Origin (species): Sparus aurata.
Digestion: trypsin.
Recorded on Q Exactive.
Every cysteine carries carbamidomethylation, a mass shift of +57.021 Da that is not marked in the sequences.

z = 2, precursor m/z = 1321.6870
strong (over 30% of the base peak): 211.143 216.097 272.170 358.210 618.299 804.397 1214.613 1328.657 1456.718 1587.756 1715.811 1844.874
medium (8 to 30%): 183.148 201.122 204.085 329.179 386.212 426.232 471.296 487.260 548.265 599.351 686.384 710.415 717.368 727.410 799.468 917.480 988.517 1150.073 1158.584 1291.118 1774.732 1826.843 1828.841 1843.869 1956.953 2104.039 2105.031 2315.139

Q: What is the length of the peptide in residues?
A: Length: 23 residues.

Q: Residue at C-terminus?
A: Arginine, written R.

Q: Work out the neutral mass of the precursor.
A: From (m/z − 1.00728) × 2 we get 2641.359 Da.

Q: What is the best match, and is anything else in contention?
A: SQLPIFLQQMQNPEALSVMTNPR
Confidence: very likely, 90%

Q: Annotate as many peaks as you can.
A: 272.17 y2+ +PR; 386.21 y3+ +N; 487.26 y4+ +T; 618.30 y5+ +M; 717.37 y6+ +V; 804.40 y7+ +S; 917.48 y8+ +L; 988.52 y9+ +A; 1214.61 y11+ +PE; 1328.66 y12+ +N; 1456.72 y13+ +Q; 1587.76 y14+ +M; 1715.81 y15+ +Q; 1843.87 y16+ +Q; 1956.95 y17+ +L; 216.10 b2+ +SQ; 329.18 b3+ +L; 426.23 b4+ +P; 686.38 b6+ +IF; 799.47 b7+ +L; 1826.84 y16-NH3+; 183.15 int(LP-CO); 201.12 int(LS); 211.14 int(LP); 358.21 int(PIF); 471.30 int(LPIF); 599.35 int(PIFLQ); 727.41 int(PIFLQQ); 1844.87 y16+ 13C

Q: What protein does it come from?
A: Ubiquilin-4 (UBQLN4, A0A671V679), residues 447 to 469.